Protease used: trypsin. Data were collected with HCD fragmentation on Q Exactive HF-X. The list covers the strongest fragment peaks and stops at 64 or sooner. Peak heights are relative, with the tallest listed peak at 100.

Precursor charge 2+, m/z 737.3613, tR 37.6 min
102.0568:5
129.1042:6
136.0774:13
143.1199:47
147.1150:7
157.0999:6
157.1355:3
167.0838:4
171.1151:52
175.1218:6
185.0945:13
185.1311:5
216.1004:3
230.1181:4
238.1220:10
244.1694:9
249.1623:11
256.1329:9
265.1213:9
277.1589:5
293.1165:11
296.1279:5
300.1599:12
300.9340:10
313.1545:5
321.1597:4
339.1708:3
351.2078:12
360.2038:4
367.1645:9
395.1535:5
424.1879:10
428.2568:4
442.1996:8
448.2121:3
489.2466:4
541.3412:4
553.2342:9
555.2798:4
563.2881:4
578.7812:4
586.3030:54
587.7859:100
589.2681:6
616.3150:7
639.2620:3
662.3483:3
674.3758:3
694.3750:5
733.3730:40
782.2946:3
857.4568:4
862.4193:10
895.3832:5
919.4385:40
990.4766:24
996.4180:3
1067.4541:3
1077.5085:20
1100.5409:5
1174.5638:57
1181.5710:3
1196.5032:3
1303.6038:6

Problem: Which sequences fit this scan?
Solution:
#1 AVEPSAGEFPENAR 0.99

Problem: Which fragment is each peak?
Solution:
y1 175.12
y3 360.20
y4 489.25
y5 586.30
y6 733.37
y7 862.42
y8 919.44
y9 990.48
y10 1077.51
y11 1174.56
y11 2+ 587.79
y12 1303.60
b2 171.12
b3 300.16
b6 555.28
y11-H2O 2+ 578.78
a2 143.12
int. PS-CO 157.10
int. PS-H2O 167.08
int. PS 185.09
int. SAG 216.10
int. PSA-H2O 238.12
int. PSA 256.13
int. PSAG 313.15
int. PSAGE 442.20
int. PSAGEF 589.27
imm E 102.06

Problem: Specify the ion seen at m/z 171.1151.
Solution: Assignment for m/z 171.1151: b2, i.e. the first 2 residues (AV), charge 1+.

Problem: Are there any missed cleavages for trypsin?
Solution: Zero.